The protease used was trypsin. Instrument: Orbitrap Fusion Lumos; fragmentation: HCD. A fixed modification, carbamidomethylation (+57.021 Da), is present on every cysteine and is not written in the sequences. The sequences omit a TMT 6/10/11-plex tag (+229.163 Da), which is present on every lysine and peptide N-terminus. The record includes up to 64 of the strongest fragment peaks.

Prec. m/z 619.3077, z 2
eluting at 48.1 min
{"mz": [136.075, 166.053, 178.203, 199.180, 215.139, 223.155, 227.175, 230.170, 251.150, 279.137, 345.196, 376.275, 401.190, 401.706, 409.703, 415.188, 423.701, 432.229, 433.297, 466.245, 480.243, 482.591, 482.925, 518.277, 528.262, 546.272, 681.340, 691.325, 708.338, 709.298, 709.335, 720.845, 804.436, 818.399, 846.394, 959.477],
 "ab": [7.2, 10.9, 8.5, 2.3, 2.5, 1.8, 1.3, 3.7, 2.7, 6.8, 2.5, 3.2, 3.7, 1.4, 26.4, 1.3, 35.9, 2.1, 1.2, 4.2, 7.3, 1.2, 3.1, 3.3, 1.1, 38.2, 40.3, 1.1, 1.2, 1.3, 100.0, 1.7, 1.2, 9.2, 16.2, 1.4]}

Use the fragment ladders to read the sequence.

The precursor at m/z 619.3077 with charge 2+ has a neutral mass of 1236.601 Da.

With a proton (1.007) as the starting point, the b ladder from the N-terminus reads:
b1 345.196: +344.189 = D with the terminal +229.16
b2 432.229: +87.033 = S
b3 546.272: +114.043 = N
b4 709.335: +163.063 = Y
b5 846.394: +137.059 = H
b6 959.477: +113.083 = L/I
Difference between MH+ less water and the last b ion: 260.12 = maybe L/I + M(+15.99), or P + Y; order not shown

Partial sequence: DSNYHL{260.12}. L is written for L/I.

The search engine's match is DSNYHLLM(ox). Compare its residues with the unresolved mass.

260.12: LM(ox), 260.119 by calculation
The whole peptide comes to 1236.601 Da, against 1236.601 measured.

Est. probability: 0.99
Annotation: 709.34 b4 | 681.34 a4 | 546.27 b3 | 423.70 b5++ | 846.39 b5 | 166.05 y1 | 818.40 a5 | 480.24 b6++ | 136.08 immonium Y | 279.14 y2 | 230.17 intact tag | 518.28 a3 | 251.15 int(HL) | 215.14 y2-CH4SO | 345.20 b1 | 199.18 int(LL-CO) | 432.23 b2 | 223.16 int(HL-CO) | 959.48 b6 | 227.18 int(LL) | 415.19 b5-NH3++ | 528.26 b3-H2O | 691.33 b4-H2O